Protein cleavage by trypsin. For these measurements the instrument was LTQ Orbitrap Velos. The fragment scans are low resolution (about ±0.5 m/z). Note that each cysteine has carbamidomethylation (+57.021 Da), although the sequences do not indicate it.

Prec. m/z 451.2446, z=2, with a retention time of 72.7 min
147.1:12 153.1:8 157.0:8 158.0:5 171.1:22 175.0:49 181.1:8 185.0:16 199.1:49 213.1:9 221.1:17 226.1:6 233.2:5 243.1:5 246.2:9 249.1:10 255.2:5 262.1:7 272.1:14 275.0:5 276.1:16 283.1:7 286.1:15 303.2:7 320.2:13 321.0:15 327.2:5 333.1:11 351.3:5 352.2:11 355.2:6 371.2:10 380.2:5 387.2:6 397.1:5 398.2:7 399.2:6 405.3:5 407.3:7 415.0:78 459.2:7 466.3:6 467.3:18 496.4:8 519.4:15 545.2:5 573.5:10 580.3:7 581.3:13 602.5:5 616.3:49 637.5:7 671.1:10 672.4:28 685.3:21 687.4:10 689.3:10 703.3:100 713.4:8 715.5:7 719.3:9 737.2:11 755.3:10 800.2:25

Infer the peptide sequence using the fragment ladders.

Precursor m/z = 451.2446, charge = 2+, neutral mass = 900.475 Da.

y ions read from the C-terminal end; the starting point is water plus a proton (19.018):
y1 147.1: +128.1 = K/Q
y2 246.2: +99.1 = V
y3 333.1: +86.9 = S
y4 519.4: +186.3 = W
y5 616.3: +96.9 = P
y6 703.3: +87.0 = S
Going from the last y ion to the whole peptide (MH+): 198.2 = a gap that could be P + T, or V + V

From the N-terminus, the b series, with one proton (1.007) as its origin:
b2 199.1: +198.1 = a gap that could be P + T, or V + V
b3 286.1: +87.0 = S
b 755.3: +469.2 = an open gap
Delta mass, final b ion to full peptide (MH+ minus water): 128.2 = K/Q

These singly charged ions give only part of the sequence: {198.1}SPWSV(K/Q).

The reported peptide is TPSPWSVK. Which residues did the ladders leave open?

The gap of 198.1 is TP, calculated 198.100.
Peptide mass: 900.471 Da (calculated).

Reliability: 99%
Fragment ions:
y1: 147.1
a2: 171.1
b2-H2O: 181.1
b2: 199.1
y2: 246.2
b3: 286.1
y3: 333.1
y6²⁺: 352.2
a4: 355.2
y4: 519.4
y5: 616.3
y6-H2O: 685.3
y6: 703.3
b7-H2O: 737.2
b7: 755.3